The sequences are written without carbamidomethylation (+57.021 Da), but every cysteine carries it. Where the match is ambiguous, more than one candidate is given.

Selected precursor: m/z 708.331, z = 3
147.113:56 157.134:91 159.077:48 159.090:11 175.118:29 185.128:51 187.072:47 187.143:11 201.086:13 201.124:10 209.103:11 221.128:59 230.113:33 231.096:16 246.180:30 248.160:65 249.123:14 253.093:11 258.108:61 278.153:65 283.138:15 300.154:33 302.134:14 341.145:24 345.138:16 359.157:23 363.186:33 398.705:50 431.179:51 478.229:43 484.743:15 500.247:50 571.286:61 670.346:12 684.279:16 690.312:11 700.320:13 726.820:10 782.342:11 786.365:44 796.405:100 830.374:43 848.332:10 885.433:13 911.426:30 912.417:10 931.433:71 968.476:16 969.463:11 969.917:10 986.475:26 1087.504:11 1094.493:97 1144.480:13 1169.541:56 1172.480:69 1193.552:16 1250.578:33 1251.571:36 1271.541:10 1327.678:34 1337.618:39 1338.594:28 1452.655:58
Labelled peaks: y1 +K (147.113); y2 +T (248.160); y3 +D (363.186); y4 +H (500.247); y5 +A (571.286); y6 +V (670.346); y7 +C (830.374); y8 +T (931.433); y9 +Y (1094.493); y10 +V (1193.552); y11 +G (1250.578); y12 +S (1337.618); y13 +D (1452.655); y13++ (726.820); y17++ (912.417); y18++ +N[Deamidated] (969.917); b2 +IA (185.128); b3 +N[Deamidated] (300.154); b8 (786.365); y14-NH3++ (782.342); a2 (157.134); internal-AN[Deamidated]-CO (159.077); internal-AN[Deamidated] (187.072); internal-AH (209.103); internal-TQ (230.113); internal-HD (253.093); internal-AN[Deamidated]A (258.108); internal-TQD (345.138); internal-N[Deamidated]AAT (359.157); y11 isotope (1251.571)
Sequences that fit:
1) IAN[Deamidated]AATQDSGVYTCVAHDTK [95%]
Modifications: deamidation on N3; Elemental formula: C88H139N25O34S; Explained intensity: 56%; Cleavages seen: 15 of 19; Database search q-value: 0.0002; Source protein: Uncharacterized protein (DPMN_121836, A0A9D4GNJ1); Position in protein: 123-142; Protein's organism: Dreissena polymorpha; Stretches of unproven order: I1-A2, A4-Q7

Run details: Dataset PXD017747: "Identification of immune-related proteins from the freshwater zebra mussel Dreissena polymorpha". Organism(s): Dreissena polymorpha. Hemolymph centrifuged into hemocytes (Tri-reagent extraction) and plasma (acetone precipitation); short SDS-PAGE migration, single band, trypsin digestion; nanoLC C18 90 min gradient, Q Exactive HF data-dependent Top20, spectral counting. Enzymatic digestion was performed using trypsin. For these measurements the instrument was Q Exactive HF.